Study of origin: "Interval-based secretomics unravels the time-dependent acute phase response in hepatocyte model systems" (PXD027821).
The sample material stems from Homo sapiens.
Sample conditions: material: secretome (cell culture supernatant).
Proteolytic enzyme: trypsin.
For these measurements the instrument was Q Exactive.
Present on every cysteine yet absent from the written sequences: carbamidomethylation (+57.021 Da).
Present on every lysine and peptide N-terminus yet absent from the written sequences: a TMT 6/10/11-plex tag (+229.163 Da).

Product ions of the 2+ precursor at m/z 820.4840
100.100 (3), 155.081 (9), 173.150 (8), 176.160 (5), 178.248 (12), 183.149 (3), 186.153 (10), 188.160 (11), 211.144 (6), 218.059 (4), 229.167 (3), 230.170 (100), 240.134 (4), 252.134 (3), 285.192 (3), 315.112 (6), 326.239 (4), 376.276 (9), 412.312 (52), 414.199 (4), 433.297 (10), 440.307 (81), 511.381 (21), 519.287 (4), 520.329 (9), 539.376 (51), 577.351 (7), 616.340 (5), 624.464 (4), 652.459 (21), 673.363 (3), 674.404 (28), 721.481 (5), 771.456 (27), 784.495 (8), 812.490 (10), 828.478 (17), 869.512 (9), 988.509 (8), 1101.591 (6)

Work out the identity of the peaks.
376.276  y1 +K
433.297  y2 +G
520.329  y3 +S
577.351  y4 +G
674.404  y5 +P
771.456  y6 +P
828.478  y7 +G
988.509  y8 +C
1101.591  y9 +L
440.307  b2 +PL
539.376  b3 +V
652.459  b4 +L
812.490  b5 +C
869.512  b6 +G
412.312  a2
511.381  a3
624.464  a4
784.495  a5
155.081  internal GP
218.059  internal CG
252.134  internal GPP
315.112  internal CGP
230.170  intact tag

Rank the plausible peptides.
{"PLVLCGPPGSGK": "99%"}

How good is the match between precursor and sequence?
Calculation gives m/z 820.4839, hence an error of +0.1 ppm.

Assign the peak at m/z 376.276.
The identity of the m/z 376.276 peak is y1: the last residue (K), charge 1+.

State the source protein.
Cytoplasmic dynein 1 heavy chain 1 (DYNC1H1, Q14204), residues 2590 to 2601.